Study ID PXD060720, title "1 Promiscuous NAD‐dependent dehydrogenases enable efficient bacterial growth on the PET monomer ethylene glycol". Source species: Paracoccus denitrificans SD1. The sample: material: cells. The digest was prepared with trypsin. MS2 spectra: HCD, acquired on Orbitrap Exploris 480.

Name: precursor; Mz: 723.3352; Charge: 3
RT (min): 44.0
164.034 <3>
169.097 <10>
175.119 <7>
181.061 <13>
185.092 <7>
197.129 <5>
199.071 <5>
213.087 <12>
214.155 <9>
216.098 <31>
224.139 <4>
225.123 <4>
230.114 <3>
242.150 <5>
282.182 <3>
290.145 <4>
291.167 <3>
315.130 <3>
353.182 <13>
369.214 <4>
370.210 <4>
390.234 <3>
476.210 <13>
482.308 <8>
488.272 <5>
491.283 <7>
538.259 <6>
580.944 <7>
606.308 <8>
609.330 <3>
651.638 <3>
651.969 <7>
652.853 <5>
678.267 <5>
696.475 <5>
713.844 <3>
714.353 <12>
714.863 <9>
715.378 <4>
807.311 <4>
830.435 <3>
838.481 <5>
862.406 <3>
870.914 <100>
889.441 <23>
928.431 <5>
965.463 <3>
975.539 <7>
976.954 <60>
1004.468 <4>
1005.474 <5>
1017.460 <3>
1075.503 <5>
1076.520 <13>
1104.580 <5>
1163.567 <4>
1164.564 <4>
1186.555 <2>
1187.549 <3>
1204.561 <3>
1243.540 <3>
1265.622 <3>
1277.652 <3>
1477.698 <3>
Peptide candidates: {"SQPDPMLRPEPLESDGEDR": 0.99}
Modified residues: none | Chemical formula: C89H142N26O35S | Precursor mass error: -0.6 ppm | Bonds covered: 9 of 18 | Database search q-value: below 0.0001 | Source protein: Holliday junction branch migration complex subunit RuvB (ruvB, A1AZW1) | Location: 2-20 | Species: Paracoccus denitrificans | Observed mass: 2166.984 Da | Stretches of unproven order: S1-Q2, P5-R8, P9-L12, S14-D15, G16-E17
Peak assignments:
164.034 <3> n/a
169.097 <10> n/a
175.119 <7> y1
181.061 <13> n/a
185.092 <7> int(PD-CO)
197.129 <5> n/a
199.071 <5> b2-NH3
213.087 <12> int(PD)
214.155 <9> n/a
216.098 <31> b2
224.139 <4> n/a
225.123 <4> n/a
230.114 <3> n/a
242.150 <5> n/a
282.182 <3> n/a
290.145 <4> y2
291.167 <3> n/a
315.130 <3> n/a
353.182 <13> n/a
369.214 <4> n/a
370.210 <4> n/a
390.234 <3> n/a
476.210 <13> y4
482.308 <8> n/a
488.272 <5> n/a
491.283 <7> n/a
538.259 <6> n/a
580.944 <7> n/a
606.308 <8> n/a
609.330 <3> n/a
651.638 <3> y17^3
651.969 <7> y17^3 M+1
652.853 <5> n/a
678.267 <5> y6
696.475 <5> n/a
713.844 <3> n/a
714.353 <12> n/a
714.863 <9> n/a
715.378 <4> n/a
807.311 <4> y7
830.435 <3> n/a
838.481 <5> n/a
862.406 <3> y15-NH3^2
870.914 <100> y15^2
889.441 <23> n/a
928.431 <5> y16^2
965.463 <3> n/a
975.539 <7> n/a
976.954 <60> y17^2
1004.468 <4> n/a
1005.474 <5> b9-NH3
1017.460 <3> n/a
1075.503 <5> n/a
1076.520 <13> n/a
1104.580 <5> n/a
1163.567 <4> n/a
1164.564 <4> n/a
1186.555 <2> n/a
1187.549 <3> n/a
1204.561 <3> n/a
1243.540 <3> y11
1265.622 <3> n/a
1277.652 <3> n/a
1477.698 <3> n/a